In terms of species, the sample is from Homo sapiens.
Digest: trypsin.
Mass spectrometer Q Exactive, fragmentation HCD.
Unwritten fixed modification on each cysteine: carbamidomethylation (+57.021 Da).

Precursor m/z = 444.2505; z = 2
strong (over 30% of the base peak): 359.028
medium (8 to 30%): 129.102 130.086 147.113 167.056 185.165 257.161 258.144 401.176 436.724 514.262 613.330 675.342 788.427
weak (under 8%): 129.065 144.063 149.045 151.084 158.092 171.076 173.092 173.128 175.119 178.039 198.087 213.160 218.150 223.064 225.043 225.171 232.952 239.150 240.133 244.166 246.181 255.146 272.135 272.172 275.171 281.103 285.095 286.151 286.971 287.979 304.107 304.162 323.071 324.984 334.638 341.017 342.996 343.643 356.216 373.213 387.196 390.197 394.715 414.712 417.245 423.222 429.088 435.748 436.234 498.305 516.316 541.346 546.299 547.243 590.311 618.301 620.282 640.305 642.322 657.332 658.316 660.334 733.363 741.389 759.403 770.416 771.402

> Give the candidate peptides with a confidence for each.
VLERDQK, probability 99%

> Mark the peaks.
y1-H2O (129.102) | y1-NH3 (130.086) | y1 (147.113) | a2 (185.165) | b2 (213.160) | y2-H2O (257.161) | y2-NH3 (258.144) | y2 (275.171) | y3 (390.197) | y6^2 (394.715) | internal ERD (401.176) | b4 (498.305) | internal LERD (514.262) | y4 (546.299) | b5 (613.330) | y5-H2O (657.332) | y5-NH3 (658.316) | y5 (675.342) | b6 (741.389) | y6-H2O (770.416) | y6-NH3 (771.402) | y6 (788.427)

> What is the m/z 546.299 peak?
At m/z 546.299 the ion is y4, which denotes the last 4 residues (RDQK), charge 1+.